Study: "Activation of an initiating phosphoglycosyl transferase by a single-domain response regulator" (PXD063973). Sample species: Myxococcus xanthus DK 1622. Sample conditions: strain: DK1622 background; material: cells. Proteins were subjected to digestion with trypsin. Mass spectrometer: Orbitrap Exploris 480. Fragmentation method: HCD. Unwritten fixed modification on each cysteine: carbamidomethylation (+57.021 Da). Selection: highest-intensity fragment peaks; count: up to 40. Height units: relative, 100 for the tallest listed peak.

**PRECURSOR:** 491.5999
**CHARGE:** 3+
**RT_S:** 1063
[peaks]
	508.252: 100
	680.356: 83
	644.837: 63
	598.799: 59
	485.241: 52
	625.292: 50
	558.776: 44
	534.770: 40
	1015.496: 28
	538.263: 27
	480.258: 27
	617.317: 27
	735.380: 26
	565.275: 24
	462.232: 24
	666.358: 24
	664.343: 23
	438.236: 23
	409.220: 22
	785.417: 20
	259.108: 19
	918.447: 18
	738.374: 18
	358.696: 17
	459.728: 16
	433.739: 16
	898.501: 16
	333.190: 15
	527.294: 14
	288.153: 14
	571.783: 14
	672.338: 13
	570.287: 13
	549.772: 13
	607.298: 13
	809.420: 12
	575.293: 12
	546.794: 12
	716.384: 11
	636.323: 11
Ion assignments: 288.153 -> y5(2+), 438.236 -> y4, 546.794 -> b10(2+), 575.293 -> y5, 636.323 -> y11-NH3(2+), 644.837 -> y11(2+), 680.356 -> y12(2+), 785.417 -> b7, 898.501 -> b8
Possible sequences:
  LASLRDEIHGYAK - secure
Modifications: none
Matched intensity: 24%
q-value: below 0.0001
Taxon: Myxococcus xanthus